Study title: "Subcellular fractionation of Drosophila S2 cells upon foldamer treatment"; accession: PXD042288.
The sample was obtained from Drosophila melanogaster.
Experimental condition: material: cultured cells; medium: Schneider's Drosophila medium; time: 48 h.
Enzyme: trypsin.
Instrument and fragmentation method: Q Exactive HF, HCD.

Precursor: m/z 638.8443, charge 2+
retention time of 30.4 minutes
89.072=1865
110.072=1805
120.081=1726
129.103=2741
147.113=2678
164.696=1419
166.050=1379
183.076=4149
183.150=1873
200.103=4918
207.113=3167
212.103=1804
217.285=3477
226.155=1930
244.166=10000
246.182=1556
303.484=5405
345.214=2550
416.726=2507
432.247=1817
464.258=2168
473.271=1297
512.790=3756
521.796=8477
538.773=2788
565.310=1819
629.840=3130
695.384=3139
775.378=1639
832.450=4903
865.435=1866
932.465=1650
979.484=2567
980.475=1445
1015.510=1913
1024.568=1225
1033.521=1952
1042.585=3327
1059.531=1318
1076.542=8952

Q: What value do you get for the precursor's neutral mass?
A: 1275.674 Da, from (m/z − 1.00728) × 2.

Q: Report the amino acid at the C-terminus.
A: K (lysine).

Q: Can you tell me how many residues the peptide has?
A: Residues: 11.

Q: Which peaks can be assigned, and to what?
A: [(147.113, "y1"), (244.166, "y2"), (345.214, "y3"), (695.384, "y6"), (832.450, "y7"), (416.726, "y7++"), (473.271, "y8++"), (1042.585, "y9"), (521.796, "y9++"), (565.310, "y10++"), (932.465, "b8"), (1033.521, "b9"), (129.103, "y1-H2O"), (226.155, "y2-H2O"), (464.258, "y4-H2O"), (1024.568, "y9-H2O"), (512.790, "y9-H2O++"), (1015.510, "b9-H2O"), (207.113, "a2"), (629.840, "precursor-H2O++"), (110.072, "imm H"), (120.081, "imm F")]

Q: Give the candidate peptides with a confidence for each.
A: {"FSPLHNVHTPK": "99%"}

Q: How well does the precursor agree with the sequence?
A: We calculate m/z 638.8435, so the error is +1.3 ppm.

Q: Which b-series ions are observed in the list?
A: b8 and b9.

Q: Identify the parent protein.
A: Prolyl endopeptidase (Dmel\CG5355, Q9VKW5), residues 659 to 669; number of other genes with the same peptide: 1.

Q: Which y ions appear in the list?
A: y1, y2, y3, y6, y7, y8, y9 and y10.